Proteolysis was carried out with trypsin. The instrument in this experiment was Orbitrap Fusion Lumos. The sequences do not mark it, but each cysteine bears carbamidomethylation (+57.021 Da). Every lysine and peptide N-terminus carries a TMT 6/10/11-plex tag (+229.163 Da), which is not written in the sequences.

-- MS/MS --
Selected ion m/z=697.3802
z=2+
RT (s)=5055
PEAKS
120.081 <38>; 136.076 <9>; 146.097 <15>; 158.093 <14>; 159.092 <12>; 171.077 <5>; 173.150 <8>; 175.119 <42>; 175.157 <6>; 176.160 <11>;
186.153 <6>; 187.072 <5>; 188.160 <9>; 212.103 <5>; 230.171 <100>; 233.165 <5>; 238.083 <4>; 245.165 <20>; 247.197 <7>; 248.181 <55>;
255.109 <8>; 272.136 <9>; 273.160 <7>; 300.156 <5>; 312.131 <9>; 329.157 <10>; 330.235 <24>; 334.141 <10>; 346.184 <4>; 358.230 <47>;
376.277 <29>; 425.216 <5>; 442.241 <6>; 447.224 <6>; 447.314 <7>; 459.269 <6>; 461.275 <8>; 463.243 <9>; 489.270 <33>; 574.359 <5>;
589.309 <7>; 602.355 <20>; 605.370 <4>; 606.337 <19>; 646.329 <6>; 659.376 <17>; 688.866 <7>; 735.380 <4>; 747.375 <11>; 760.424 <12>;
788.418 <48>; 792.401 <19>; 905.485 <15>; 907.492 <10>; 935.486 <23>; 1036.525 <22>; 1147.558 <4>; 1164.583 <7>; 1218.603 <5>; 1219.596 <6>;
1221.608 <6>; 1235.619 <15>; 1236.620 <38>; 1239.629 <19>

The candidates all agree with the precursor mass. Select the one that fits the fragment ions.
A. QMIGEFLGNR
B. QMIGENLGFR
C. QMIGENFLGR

A. How many b and y ions match? 14 for A, 11 for B and 11 for C.

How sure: 99%
Marked peaks:
* 120.081 = immonium F
* 158.093 = y1-NH3+
* 175.119 = y1+
* 187.072 = internal GE
* 230.171 = tag ion
* 272.136 = y2-NH3+
* 300.156 = internal IGE
* 329.157 = y3-NH3+
* 330.235 = a1+
* 334.141 = internal GEF
* 346.184 = y3+
* 358.230 = b1+
* 442.241 = y4-NH3+
* 447.224 = internal IGEF
* 459.269 = y4+
* 461.275 = a2+
* 489.270 = b2+
* 574.359 = a3+
* 589.309 = y5-NH3+
* 602.355 = b3+
* 606.337 = y5+
* 659.376 = b4+
* 688.866 = parent-NH3++
* 735.380 = y6+
* 760.424 = a5+
* 788.418 = b5+
* 792.401 = y7+
* 905.485 = y8+
* 907.492 = a6+
* 935.486 = b6+
* 1036.525 = y9+